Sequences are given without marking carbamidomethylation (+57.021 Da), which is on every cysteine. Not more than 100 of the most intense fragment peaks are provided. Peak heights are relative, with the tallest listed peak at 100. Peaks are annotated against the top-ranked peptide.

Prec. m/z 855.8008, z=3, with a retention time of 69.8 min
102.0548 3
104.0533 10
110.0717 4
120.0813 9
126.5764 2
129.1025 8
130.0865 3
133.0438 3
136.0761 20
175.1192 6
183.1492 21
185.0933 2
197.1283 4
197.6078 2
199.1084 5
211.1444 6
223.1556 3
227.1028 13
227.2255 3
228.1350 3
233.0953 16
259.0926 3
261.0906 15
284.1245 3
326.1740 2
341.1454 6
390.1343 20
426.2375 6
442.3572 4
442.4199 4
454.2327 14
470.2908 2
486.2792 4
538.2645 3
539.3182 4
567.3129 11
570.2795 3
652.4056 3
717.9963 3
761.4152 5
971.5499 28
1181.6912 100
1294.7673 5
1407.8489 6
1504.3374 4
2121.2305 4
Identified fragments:
m/z 102.05: Imm-E
m/z 104.05: Imm-M
m/z 175.12: y1
m/z 183.15: internal-IP-CO
m/z 199.11: internal-TP
m/z 211.14: internal-IP
m/z 227.10: internal-PE
m/z 228.14: internal-GGI
m/z 233.10: a2
m/z 259.09: internal-EE
m/z 261.09: b2
m/z 284.12: internal-PEG
m/z 341.15: internal-PEGG
m/z 390.13: b3
m/z 454.23: internal-PEGGI
m/z 486.28: y8++
m/z 567.31: internal-PEGGIL
m/z 570.28: internal-PIETE
m/z 761.42: y6
m/z 971.55: y8
m/z 1181.69: y10
m/z 1294.77: y11
m/z 1407.85: y12
Peptide call: MEEITTPEGGILIPIPIETEVKR (0.90)
Mods: none
Elemental formula: C114H193N27O37S
Intensity explained: 74%
Backbone bonds with an ion: 8 of 22
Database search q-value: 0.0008
From protein: DNA gyrase subunit A (gyrA, A0A0B7GWI4)
Position in protein: 1-23
Measured neutral mass: 2564.381 Da

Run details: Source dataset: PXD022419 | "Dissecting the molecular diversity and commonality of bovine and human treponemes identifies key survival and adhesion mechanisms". Conditions of this sample: material: cell pellet. Digestion was done with trypsin. The data come from Q Exactive.